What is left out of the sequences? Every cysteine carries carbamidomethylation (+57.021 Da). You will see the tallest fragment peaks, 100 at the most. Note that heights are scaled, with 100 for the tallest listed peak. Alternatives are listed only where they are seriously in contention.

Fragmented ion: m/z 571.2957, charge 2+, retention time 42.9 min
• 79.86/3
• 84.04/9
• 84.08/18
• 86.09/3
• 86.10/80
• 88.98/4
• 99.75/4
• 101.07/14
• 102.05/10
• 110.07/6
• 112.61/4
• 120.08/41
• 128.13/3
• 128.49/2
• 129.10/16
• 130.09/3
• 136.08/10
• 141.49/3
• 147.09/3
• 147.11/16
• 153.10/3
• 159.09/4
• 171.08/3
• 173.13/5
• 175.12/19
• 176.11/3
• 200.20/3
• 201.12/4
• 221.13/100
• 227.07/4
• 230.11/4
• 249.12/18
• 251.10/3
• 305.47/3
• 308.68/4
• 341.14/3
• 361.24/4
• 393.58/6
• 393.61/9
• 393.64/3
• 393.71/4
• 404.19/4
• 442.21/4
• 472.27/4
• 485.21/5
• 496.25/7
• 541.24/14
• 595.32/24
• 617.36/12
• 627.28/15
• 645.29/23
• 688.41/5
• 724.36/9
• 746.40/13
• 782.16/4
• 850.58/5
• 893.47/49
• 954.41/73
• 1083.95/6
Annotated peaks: 147.11 is y1; 361.24 is y3; 617.36 is y5; 746.40 is y6; 893.47 is y7; 249.12 is b2; 129.10 is y1-18; 130.09 is y1-17; 472.27 is y4-17; 221.13 is a2; 230.11 is internal QT; 84.04 is E-18 immonium; 84.08 is K-17 immonium; 86.10 is L/I immonium; 101.07 is Q immonium; 102.05 is E immonium; 120.08 is F immonium
Best hit: TFFEQQTIK, probability 0.99
Molecular formula: C53H80N12O16; Monoisotopic mass: 1140.5815 Da; Error: -4.1 ppm; Explained intensity: 56%; Bond coverage: 5 of 8; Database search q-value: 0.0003; Residues the ladder does not order: T1-F2, T7-I8

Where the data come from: Taxon: Schistosoma mansoni. Sample conditions: material: esophageal fragment of adult worm; time: adult, 45 days after mouse infection. Protease: trypsin. Tandem mass spectra were obtained on Q Exactive HF.